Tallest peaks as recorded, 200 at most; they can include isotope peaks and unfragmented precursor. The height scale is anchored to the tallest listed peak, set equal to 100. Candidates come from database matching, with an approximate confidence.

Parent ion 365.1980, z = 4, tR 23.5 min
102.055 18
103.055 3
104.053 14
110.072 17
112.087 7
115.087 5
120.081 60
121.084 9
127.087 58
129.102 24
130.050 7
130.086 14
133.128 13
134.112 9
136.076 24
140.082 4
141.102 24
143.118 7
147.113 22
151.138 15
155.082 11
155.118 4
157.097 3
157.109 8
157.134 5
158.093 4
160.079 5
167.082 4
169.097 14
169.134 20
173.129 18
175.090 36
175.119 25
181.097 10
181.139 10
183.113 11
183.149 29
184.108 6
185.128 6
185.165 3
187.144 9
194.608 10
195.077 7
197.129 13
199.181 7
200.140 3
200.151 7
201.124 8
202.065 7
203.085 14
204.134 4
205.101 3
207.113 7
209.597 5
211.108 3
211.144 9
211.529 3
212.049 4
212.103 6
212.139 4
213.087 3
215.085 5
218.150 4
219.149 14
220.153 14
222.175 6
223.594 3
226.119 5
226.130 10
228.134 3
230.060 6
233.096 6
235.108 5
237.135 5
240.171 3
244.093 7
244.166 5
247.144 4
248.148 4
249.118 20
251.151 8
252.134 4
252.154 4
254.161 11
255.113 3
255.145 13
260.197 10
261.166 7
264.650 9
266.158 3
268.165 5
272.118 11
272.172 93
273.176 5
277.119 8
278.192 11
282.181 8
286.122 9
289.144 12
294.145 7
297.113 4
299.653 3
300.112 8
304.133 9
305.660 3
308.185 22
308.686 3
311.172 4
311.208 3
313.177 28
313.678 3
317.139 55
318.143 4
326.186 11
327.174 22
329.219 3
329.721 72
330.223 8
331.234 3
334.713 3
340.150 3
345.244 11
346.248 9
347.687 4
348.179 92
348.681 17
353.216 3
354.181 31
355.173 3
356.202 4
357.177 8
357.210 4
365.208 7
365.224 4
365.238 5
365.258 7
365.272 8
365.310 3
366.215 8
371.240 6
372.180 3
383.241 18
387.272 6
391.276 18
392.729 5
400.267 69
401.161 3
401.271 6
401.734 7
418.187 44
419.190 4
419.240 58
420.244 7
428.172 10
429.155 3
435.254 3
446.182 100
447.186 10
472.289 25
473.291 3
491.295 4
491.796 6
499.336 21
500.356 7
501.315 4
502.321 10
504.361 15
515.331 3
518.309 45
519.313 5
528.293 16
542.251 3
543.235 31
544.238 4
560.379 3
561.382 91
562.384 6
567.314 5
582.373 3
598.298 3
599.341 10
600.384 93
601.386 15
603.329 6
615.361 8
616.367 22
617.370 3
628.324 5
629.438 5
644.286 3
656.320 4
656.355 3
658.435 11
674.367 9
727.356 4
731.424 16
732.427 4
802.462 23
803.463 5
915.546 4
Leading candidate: RC[Carbamidomethyl]EPIAMTVPRK
Confidence: 0.99
Mods: carbamidomethylation on C2
Explained intensity: 29%
Species: Homo sapiens
Measured neutral mass: 1456.763 Da
Peak annotations:
  147.113 y1
  400.267 y3
  499.336 y4
  600.384 y5
  731.424 y6
  802.462 y7
  401.734 y7²⁺
  915.546 y8
  317.139 b2
  446.182 b3
  223.594 b3²⁺
  543.235 b4
  272.118 b4²⁺
  656.320 b5
  727.356 b6
  129.102 y1-H2O
  130.086 y1-NH3
  383.241 y3-NH3
  582.373 y5-H2O
  357.210 y6-H2O²⁺
  392.729 y7-H2O²⁺
  300.112 b2-NH3
  428.172 b3-H2O
  429.155 b3-NH3
  355.173 b6-H2O²⁺
  289.144 a2
  418.187 a3
  628.324 a5
  282.181 PIA internal
  286.122 AMT-H2O internal
  304.133 AMT internal
  102.055 immonium E
  104.053 immonium M
  112.087 immonium R-NH3
  318.143 b2 iso1
  401.271 y3 iso1
  419.190 a3 iso1
  447.186 b3 iso1
  544.238 b4 iso1
  601.386 y5 iso1
  732.427 y6 iso1
  803.463 y7 iso1

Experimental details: Taxon: Homo sapiens. The sample: material: T lymphocyte nuclei; silac mix: resting vs IL-2 stimulated 5 min. The digest was prepared with trypsin. Fragmentation technique: HCD.